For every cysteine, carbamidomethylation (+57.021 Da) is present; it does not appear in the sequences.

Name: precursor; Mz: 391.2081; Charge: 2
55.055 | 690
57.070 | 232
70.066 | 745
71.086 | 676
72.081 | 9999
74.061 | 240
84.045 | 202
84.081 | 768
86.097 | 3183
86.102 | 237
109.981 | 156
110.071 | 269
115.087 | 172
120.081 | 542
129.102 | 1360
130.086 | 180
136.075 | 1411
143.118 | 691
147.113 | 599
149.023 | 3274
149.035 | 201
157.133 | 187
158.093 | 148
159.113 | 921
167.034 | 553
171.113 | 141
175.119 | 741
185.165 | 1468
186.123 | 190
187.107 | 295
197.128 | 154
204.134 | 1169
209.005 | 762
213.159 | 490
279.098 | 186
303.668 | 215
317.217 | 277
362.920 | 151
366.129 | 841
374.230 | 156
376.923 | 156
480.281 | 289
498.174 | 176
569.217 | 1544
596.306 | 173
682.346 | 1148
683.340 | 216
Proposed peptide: VSDYIGK
Probability: 0.99
Modifications: none | Mass error: -0.2 ppm | Share of listed intensity explained: 61%
Fragment matches: imm. V = 72.081, imm. L/I = 86.097, imm. Y = 136.075, y1-H2O = 129.102, y2 = 204.134, y6 = 682.346, a2 = 159.113, int(SDY) = 366.129, imm. K-NH3 = 84.081, int(IG-CO) = 143.118, y1 = 147.113, b2 = 187.107, y4 = 480.281, y3 = 317.217, y2-H2O = 186.123, int(DY) = 279.098, y1-NH3 = 130.086, int(IG) = 171.113

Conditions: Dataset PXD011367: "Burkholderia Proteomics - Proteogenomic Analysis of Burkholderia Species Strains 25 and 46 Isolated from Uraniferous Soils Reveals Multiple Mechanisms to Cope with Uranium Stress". The biological material was derived from Burkholderia sp. H5.7(2011). The sample: strain: SRS-46; genome: SAMN08567954; material: cells; treatment: uranyl nitrate; dose: 1000 µM uranium; time: 1 day; medium: 4 M medium with 0.04% yeast extract. For digestion, trypsin was used. The instrument used was Q Exactive.